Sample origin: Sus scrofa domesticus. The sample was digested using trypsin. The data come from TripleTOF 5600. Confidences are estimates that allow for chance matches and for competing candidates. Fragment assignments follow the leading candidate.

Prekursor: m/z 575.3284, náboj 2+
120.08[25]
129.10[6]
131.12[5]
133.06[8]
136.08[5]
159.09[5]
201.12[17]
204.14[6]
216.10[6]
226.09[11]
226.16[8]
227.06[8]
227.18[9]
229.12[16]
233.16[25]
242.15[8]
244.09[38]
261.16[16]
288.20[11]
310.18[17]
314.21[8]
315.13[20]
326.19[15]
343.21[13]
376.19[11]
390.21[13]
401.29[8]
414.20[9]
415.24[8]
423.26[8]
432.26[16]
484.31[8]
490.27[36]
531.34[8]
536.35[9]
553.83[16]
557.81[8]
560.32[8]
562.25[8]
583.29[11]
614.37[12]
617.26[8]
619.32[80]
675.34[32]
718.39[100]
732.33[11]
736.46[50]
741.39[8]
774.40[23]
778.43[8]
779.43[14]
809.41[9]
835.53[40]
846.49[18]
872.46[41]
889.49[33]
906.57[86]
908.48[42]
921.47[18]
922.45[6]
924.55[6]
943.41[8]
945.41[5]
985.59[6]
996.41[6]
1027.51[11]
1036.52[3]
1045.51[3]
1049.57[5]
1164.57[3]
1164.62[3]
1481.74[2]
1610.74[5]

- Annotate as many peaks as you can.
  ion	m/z
y8	906.57
y6	736.46
y7	835.53
b2	244.09
b3	315.13
y2	310.18
b2-H2O	226.09
b4	414.20
y4	536.35
internal SLL	314.21
y3	423.26
y1-H2O	129.10
a2	216.10
imm. Y	136.08

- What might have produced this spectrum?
  DQAVSLLIYK - very high, 99%

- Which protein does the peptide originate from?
  Coiled-coil domain-containing protein 116 isoform X3 (A0A480JUR5), residues 63 to 72.

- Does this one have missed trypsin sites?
  None.